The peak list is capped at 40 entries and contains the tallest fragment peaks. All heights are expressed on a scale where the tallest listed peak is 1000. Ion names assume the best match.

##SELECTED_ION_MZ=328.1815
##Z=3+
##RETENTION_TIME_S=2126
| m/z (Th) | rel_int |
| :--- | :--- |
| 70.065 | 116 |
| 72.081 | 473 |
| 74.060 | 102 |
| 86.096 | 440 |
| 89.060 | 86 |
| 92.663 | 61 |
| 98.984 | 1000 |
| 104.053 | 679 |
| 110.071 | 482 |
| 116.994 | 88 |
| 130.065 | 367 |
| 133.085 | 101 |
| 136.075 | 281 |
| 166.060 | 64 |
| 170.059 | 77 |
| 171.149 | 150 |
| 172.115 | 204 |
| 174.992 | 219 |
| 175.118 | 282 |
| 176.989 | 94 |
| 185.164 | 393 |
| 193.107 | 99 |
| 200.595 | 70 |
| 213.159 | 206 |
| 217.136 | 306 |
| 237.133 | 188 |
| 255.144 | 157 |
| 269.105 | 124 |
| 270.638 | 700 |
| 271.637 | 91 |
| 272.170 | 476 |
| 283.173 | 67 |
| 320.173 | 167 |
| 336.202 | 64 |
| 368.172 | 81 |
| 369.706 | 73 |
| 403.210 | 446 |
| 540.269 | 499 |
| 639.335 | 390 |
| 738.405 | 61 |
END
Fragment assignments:
y1 175.118
y2 272.170
y3 403.210
y4 540.269
y4++ 270.638
y5 639.335
y5++ 320.173
y6 738.405
y6++ 369.706
y2-NH3 255.144
a2 217.136
int(LV-CO) 185.164
int(LV) 213.159
int(VH) 237.133
int(HM) 269.105
int(VVH) 336.202
int(VHM) 368.172
Imm-P 70.065
Imm-V 72.081
Imm-L/I 86.096
Imm-M 104.053
Imm-H 110.071
Ranking: {"MLVVHMPR": "99%"}
Formula: C43H75N13O9S2
Calculated monoisotopic mass: 981.5252 Da
Precursor error: -2.6 ppm
Matched intensity: 68%
Backbone bonds with an ion: 6 of 7
Protein: Antithrombin-III (SERPINC1, P01008)
Residues: 347-354
Protein's organism: Homo sapiens
Observed mass: 981.523 Da
Specificity: one end was not made by the enzyme
Residues the ladder does not order: M1-L2

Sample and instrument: Material from Homo sapiens was analysed. The sample: material: saliva. The digesting enzyme was trypsin. Recorded with HCD fragmentation (instrument: Q Exactive).